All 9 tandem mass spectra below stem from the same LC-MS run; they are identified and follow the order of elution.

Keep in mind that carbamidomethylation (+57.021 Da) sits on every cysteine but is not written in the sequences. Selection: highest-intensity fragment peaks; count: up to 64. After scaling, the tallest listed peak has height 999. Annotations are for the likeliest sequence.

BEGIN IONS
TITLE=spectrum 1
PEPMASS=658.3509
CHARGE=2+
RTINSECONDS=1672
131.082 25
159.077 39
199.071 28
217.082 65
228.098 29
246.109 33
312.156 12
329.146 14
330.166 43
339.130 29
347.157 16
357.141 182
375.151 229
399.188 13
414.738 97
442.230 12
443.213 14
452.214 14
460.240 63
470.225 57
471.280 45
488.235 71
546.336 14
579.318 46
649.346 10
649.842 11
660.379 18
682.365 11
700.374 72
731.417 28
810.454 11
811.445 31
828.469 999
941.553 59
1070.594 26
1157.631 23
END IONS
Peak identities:
- 546.336: y5
- 660.379: y6
- 731.417: y7
- 828.469: y8
- 414.738: y8++
- 941.553: y9
- 471.280: y9++
- 1070.594: y10
- 1157.631: y11
- 579.318: y11++
- 159.077: b2
- 246.109: b3
- 375.151: b4
- 488.235: b5
- 810.454: y8-H2O
- 811.445: y8-NH3
- 228.098: b3-H2O
- 357.141: b4-H2O
- 470.225: b5-H2O
- 131.082: a2
- 347.157: a4
- 460.240: a5
- 649.346: prec-H2O++
- 649.842: prec-NH3++
- 199.071: int. SE-H2O
- 217.082: int. SE
- 312.156: int. SEI-H2O
- 330.166: int. SEI
Proposed peptide: SASEIPANTAARK (very high)
Modifications: none
Formula: C54H94N18O20
Calculated mass: 1314.6892 Da
Measured neutral mass: 1314.687 Da

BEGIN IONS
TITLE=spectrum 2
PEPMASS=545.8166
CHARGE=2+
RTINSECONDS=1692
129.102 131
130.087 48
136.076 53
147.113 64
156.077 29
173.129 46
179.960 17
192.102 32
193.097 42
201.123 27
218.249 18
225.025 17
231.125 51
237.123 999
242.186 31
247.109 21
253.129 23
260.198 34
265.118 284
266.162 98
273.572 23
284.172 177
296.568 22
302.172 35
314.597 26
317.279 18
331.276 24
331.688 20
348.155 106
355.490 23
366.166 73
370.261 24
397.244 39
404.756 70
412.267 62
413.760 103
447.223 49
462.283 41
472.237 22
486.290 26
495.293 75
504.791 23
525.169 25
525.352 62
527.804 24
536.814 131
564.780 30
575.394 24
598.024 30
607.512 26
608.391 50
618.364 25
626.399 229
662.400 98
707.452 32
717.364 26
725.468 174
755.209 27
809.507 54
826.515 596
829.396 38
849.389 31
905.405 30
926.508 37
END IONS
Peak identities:
- 147.113: y1
- 284.172: y2
- 412.267: y3
- 525.352: y4
- 626.399: y5
- 725.468: y6
- 826.515: y7
- 413.760: y7++
- 495.293: y8++
- 265.118: b2
- 366.166: b3
- 129.102: y1-H2O
- 130.087: y1-NH3
- 266.162: y2-H2O
- 608.391: y5-H2O
- 707.452: y6-H2O
- 404.756: y7-H2O++
- 486.290: y8-H2O++
- 247.109: b2-H2O
- 348.155: b3-H2O
- 447.223: b4-H2O
- 926.508: b8-H2O
- 237.123: a2
- 536.814: prec-H2O++
- 173.129: int. TV-CO
- 201.123: int. TV
- 242.186: int. LK
- 302.172: int. TVT
- 136.076: Imm-Y
Proposed peptide: TYTVTLKHK (very high)
Modifications: none
Formula: C50H83N13O14
Calculated mass: 1089.6182 Da
Measured neutral mass: 1089.619 Da

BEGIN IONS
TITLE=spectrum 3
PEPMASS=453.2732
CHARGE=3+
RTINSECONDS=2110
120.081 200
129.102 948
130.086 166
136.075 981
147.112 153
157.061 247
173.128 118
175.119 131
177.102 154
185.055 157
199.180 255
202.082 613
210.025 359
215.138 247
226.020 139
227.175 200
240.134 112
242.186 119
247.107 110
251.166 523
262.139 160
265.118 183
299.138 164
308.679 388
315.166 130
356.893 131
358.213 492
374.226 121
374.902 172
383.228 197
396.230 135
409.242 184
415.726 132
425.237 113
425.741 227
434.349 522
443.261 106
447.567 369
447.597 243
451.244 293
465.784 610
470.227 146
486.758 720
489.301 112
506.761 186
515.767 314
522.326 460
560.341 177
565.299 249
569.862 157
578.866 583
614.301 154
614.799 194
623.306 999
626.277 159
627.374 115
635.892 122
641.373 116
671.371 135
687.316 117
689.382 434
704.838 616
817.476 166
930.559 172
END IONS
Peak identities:
- 147.112: y1
- 262.139: y2
- 489.301: y4
- 560.341: y5
- 689.382: y6
- 817.476: y7
- 409.242: y7++
- 930.559: y8
- 465.784: y8++
- 522.326: y9++
- 578.866: y10++
- 635.892: y11++
- 202.082: b2
- 315.166: b3
- 129.102: y1-H2O
- 130.086: y1-NH3
- 671.371: y6-H2O
- 569.862: y10-H2O++
- 627.374: y11-NH3++
- 185.055: b2-NH3
- 447.597: prec-NH3+++
Proposed peptide: SNLLLKEAVKDK (very high)
Modifications: none
Formula: C60H108N16O19
Calculated mass: 1356.7977 Da
Measured neutral mass: 1356.798 Da

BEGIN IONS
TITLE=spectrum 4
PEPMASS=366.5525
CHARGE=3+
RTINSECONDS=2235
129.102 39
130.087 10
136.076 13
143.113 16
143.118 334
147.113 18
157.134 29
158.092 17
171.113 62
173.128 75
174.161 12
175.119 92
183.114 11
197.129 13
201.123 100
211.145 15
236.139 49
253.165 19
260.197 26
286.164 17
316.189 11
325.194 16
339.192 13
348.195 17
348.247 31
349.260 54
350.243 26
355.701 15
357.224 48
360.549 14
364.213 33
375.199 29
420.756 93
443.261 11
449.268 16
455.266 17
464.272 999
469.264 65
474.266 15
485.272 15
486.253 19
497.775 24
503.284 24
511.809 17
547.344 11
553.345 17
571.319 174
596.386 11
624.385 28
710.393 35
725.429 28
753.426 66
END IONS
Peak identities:
- 175.119: y1
- 375.199: y3
- 474.266: y4
- 571.319: y5
- 286.164: y5++
- 364.213: y6++
- 420.756: y7++
- 464.272: y8++
- 171.113: b2
- 624.385: b6
- 158.092: y1-NH3
- 710.393: y6-NH3
- 355.701: y6-NH3++
- 455.266: y8-H2O++
- 511.809: y9-H2O++
- 143.118: a2
- 596.386: a6
- 360.549: prec-H2O+++
- 173.128: int. LS-CO
- 183.114: int. LS-H2O
- 197.129: int. PV
- 201.123: int. LS
- 357.224: int. SLR
Proposed peptide: GLSLRPVAER (very high)
Modifications: none
Formula: C47H84N16O14
Calculated mass: 1096.6353 Da
Measured neutral mass: 1096.636 Da

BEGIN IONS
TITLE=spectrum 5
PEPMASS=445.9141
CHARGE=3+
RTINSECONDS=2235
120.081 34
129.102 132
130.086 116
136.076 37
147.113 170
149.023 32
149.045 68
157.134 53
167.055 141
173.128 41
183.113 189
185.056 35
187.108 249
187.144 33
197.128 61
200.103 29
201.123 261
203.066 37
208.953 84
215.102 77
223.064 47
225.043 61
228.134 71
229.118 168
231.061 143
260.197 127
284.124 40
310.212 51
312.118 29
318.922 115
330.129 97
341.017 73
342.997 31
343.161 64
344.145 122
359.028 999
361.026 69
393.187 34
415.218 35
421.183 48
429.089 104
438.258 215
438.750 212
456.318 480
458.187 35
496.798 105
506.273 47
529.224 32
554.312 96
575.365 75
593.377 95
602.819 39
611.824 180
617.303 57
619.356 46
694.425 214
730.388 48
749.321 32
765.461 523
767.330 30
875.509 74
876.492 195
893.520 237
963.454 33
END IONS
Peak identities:
- 147.113: y1
- 260.197: y2
- 456.318: y4
- 593.377: y5
- 694.425: y6
- 765.461: y7
- 893.520: y8
- 496.798: y9++
- 554.312: y10++
- 611.824: y11++
- 229.118: b2
- 344.145: b3
- 129.102: y1-H2O
- 130.086: y1-NH3
- 875.509: y8-H2O
- 876.492: y8-NH3
- 438.258: y8-H2O++
- 438.750: y8-NH3++
- 602.819: y11-H2O++
- 201.123: a2
- 187.108: int. DV-CO
- 197.128: int. PV
- 200.103: int. QA
- 203.066: int. DD-CO
- 215.102: int. DV
- 228.134: int. VQ
- 231.061: int. DD
- 310.212: int. PVI
- 330.129: int. DDV
- 343.161: int. DVQ
- 458.187: int. DDVQ
Proposed peptide: LDDVQATHPVIK (very high)
Modifications: none
Formula: C59H98N16O19
Calculated mass: 1334.7194 Da
Protein match: DNA helicase (chd9, A0A165BUG4)
Measured neutral mass: 1334.720 Da

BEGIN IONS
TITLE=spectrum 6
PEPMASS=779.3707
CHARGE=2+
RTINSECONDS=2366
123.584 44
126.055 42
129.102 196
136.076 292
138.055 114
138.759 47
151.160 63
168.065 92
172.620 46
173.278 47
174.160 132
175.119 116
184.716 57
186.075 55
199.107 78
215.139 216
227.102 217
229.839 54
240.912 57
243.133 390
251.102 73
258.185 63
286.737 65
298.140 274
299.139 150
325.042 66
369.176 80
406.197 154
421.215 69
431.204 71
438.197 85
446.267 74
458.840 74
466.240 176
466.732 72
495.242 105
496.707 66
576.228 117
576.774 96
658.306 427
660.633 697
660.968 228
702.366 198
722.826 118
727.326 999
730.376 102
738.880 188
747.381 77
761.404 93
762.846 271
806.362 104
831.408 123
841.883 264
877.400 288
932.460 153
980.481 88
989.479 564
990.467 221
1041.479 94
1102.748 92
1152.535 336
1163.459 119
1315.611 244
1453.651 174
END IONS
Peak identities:
- 175.119: y1
- 466.240: y3
- 831.408: y6
- 932.460: y7
- 466.732: y7++
- 989.479: y8
- 495.242: y8++
- 1152.535: y9
- 576.774: y9++
- 1315.611: y10
- 658.306: y10++
- 722.826: y11++
- 243.133: b2
- 406.197: b3
- 727.326: b6
- 215.139: a2
- 136.076: Imm-Y
Proposed peptide: LEYYGTDHIQYR (very high)
Modifications: none
Formula: C71H100N18O22
Calculated mass: 1556.7260 Da
Measured neutral mass: 1556.727 Da

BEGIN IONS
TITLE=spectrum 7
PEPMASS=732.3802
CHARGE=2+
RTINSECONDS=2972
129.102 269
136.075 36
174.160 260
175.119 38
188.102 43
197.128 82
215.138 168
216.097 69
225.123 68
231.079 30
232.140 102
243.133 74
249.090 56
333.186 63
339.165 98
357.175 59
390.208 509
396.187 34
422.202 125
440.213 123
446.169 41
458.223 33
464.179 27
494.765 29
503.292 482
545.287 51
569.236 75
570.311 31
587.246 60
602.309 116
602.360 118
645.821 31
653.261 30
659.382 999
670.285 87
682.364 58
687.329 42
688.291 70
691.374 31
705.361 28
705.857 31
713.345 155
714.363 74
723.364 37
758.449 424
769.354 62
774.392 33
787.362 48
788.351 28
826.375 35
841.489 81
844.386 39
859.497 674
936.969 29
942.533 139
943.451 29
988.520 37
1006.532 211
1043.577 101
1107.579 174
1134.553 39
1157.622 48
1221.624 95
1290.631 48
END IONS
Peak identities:
- 175.119: y1
- 232.140: y2
- 333.186: y3
- 390.208: y4
- 503.292: y5
- 602.360: y6
- 659.382: y7
- 758.449: y8
- 859.497: y9
- 1006.532: y10
- 1107.579: y11
- 1221.624: y12
- 243.133: b2
- 357.175: b3
- 458.223: b4
- 841.489: y9-H2O
- 942.533: y10-CH4SO
- 988.520: y10-H2O
- 494.765: y10-H2O++
- 1043.577: y11-CH4SO
- 545.287: y11-H2O++
- 1157.622: y12-CH4SO
- 602.309: y12-H2O++
- 225.123: b2-H2O
- 339.165: b3-H2O
- 440.213: b4-H2O
- 587.246: b5-H2O
- 688.291: b6-H2O
- 787.362: b7-H2O
- 788.351: b7-NH3
- 844.386: b8-H2O
- 943.451: b9-H2O
- 215.138: a2
- 188.102: int. NT-CO
- 216.097: int. NT
- 231.079: int. TM[Oxidation]-H2O
- 249.090: int. TM[Oxidation]
- 464.179: int. NTM[Oxidation]T
Proposed peptide: ELNTM[Oxidation]TVGVIGTGR (very high)
Modifications: oxidation on M5
Formula: C60H106N18O22S
Calculated mass: 1462.7450 Da
Measured neutral mass: 1462.746 Da

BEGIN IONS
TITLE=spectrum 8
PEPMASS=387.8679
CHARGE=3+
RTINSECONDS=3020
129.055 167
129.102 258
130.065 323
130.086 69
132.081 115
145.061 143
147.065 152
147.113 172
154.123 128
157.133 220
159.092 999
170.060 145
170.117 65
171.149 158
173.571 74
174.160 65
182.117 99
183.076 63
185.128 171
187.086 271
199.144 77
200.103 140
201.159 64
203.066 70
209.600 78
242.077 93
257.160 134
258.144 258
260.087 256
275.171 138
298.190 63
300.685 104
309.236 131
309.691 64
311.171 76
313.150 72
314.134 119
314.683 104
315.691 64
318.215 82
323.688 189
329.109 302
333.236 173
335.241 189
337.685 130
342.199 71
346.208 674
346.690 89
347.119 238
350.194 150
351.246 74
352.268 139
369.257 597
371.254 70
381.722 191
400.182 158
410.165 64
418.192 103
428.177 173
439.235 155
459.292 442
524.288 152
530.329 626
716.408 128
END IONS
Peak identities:
- 147.113: y1
- 275.171: y2
- 346.208: y3
- 459.292: y4
- 530.329: y5
- 716.408: y6
- 145.061: b2
- 260.087: b3
- 347.119: b4
- 129.102: y1-H2O
- 130.086: y1-NH3
- 257.160: y2-H2O
- 258.144: y2-NH3
- 350.194: y6-NH3++
- 242.077: b3-H2O
- 329.109: b4-H2O
- 428.177: b5-H2O
- 157.133: int. AI-CO
- 185.128: int. AI
- 200.103: int. AQ
- 203.066: int. DS
- 159.092: Imm-W
Proposed peptide: SGDSVWAIAQK (very high)
Modifications: none
Formula: C51H80N14O17
Calculated mass: 1160.5826 Da
Measured neutral mass: 1160.582 Da

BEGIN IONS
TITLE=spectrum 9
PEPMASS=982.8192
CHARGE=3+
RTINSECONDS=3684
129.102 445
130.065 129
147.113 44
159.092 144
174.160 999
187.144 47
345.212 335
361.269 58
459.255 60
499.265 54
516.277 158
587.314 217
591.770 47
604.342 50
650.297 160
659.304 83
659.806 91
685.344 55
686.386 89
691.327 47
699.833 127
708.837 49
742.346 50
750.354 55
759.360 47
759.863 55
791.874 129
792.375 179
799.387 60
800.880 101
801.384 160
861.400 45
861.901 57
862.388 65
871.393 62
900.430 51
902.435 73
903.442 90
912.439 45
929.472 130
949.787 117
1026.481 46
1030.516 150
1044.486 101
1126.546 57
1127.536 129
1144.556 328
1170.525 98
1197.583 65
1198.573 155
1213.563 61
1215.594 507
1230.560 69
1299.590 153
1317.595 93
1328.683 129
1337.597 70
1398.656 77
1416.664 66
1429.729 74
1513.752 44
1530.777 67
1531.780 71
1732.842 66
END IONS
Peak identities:
- 147.113: y1
- 345.212: y3
- 459.255: y4
- 516.277: y5
- 587.314: y6
- 686.386: y7
- 929.472: y9
- 1030.516: y10
- 1144.556: y11
- 1215.594: y12
- 1328.683: y13
- 1429.729: y14
- 1530.777: y15
- 949.787: y26+++
- 499.265: b4
- 685.344: b5
- 799.387: b6
- 900.430: b7
- 1044.486: b9
- 1230.560: b10
- 1317.595: b11
- 659.304: b11++
- 1416.664: b12
- 708.837: b12++
- 759.360: b13++
- 129.102: y1-H2O
- 912.439: y9-NH3
- 1126.546: y11-H2O
- 1127.536: y11-NH3
- 1197.583: y12-H2O
- 1198.573: y12-NH3
- 1513.752: y15-NH3
- 1026.481: b9-H2O
- 1299.590: b11-H2O
- 650.297: b11-H2O++
- 1398.656: b12-H2O
- 699.833: b12-H2O++
- 750.354: b13-H2O++
- 800.880: b14-H2O++
- 159.092: Imm-W
- 659.806: b11++ isotope
- 759.863: b13++ isotope
- 801.384: b14-H2O++ isotope
- 1531.780: y15 isotope
Proposed peptide: VYVHWNTGSWSVTTIANTQDVAGNPTK (very high)
Modifications: none
Formula: C131H196N36O42
Calculated mass: 2945.4308 Da
Measured neutral mass: 2945.436 Da

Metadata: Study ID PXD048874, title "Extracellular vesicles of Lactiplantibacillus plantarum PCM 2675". Proteins carried in extracellular vesicles of the probiotic Lactiplantibacillus plantarum PCM 2675 were identified by shotgun proteomics. Vesicles were isolated from cells grown on MRS agar, and two biological replicates were analysed; there is no comparison group in this dataset. Sample conditions: organism: Lactiplantibacillus plantarum; strain: PCM 2675; material: extracellular vesicles; medium: MRS agar. Digestion: trypsin. The mass spectrometer was Q Exactive HF.